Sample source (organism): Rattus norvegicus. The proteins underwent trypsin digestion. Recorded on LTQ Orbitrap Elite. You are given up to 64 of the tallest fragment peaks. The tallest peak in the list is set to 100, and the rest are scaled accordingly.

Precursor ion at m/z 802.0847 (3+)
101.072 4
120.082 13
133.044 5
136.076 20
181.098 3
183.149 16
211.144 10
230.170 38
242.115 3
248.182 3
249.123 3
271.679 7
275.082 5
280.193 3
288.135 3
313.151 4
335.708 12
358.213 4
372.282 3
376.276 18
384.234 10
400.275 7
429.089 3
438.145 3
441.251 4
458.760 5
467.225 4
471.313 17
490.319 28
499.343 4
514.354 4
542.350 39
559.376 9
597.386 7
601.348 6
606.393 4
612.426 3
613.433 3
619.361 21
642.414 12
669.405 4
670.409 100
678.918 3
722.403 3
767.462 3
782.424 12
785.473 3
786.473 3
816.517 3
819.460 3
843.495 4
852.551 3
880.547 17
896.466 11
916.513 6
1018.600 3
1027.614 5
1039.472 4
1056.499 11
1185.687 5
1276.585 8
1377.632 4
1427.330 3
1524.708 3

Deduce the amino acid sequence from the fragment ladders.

Neutral precursor mass: 2403.232 Da, from m/z 802.0847 at charge 3+.

y ladder (C-terminus first), start = water + proton (19.018):
y1 376.276: +357.258 = K(+229.16)
y2 490.319: +114.043 = N
y3 619.361: +129.042 = E
y4 782.424: +163.063 = Y
y5 896.466: +114.042 = N
y6 1056.499: +160.033 = C(+57.02)
y8 1276.585: +220.086 = a gap consistent with G + Y
y9 1377.632: +101.047 = T
y10 1524.708: +147.076 = F
Last y -> MH+ (whole peptide): 879.53 = an unread stretch

b-ion ladder, read starting at the N-terminus, from a single proton (1.007):
b2 400.275: +399.268 = a gap consistent with A + V, or G + L/I, after taking off the terminal +229.16
b3 471.313: +71.038 = A
b4 542.350: +71.037 = A
b5 670.409: +128.059 = Q
b6 767.462: +97.053 = P
b7 880.547: +113.085 = L/I
b8 1027.614: +147.067 = F
b10 1185.687: +158.073 = a gap consistent with A + S, or G + T

Joining the ladders at b 1185.687 and y 1276.585: 57.03 = G
Joining the ladders at b 1185.687 and y 1056.499: 163.06 = Y

These steps get as far as [399.268]AAQPLFTGYC[Carbamidomethyl]NYENK[TMT6plex], leaving the gaps open. Any L could be I.

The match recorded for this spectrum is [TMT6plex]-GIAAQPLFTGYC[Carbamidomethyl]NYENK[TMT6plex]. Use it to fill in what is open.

399.268 Da is [TMT6plex]-GI, whose residues add up to 399.268.
Its calculated mass is 2403.230 Da, and the precursor gives 2403.232.

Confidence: very strong, 99%
Peak labels: 101.072 immonium Q | 120.082 immonium F | 133.044 immonium C(cam) | 136.076 immonium Y | 183.149 int(PL-28) | 211.144 int(PL) | 230.170 whole tag | 249.123 int(FT) | 275.082 int(C[Carbamidomethyl]N) | 358.213 int(PLF) | 372.282 a(2) | 376.276 y(1) | 400.275 b(2) | 438.145 int(YC[Carbamidomethyl]N) | 471.313 b(3) | 490.319 y(2) | 514.354 a(4) | 542.350 b(4) | 601.348 y(3)-18 | 619.361 y(3) | 642.414 a(5) | 670.409 b(5) | 767.462 b(6) | 782.424 y(4) | 852.551 a(7) | 880.547 b(7) | 896.466 y(5) | 1027.614 b(8) | 1039.472 y(6)-17 | 1056.499 y(6) | 1185.687 b(10) | 1276.585 y(8) | 1377.632 y(9) | 1524.708 y(10)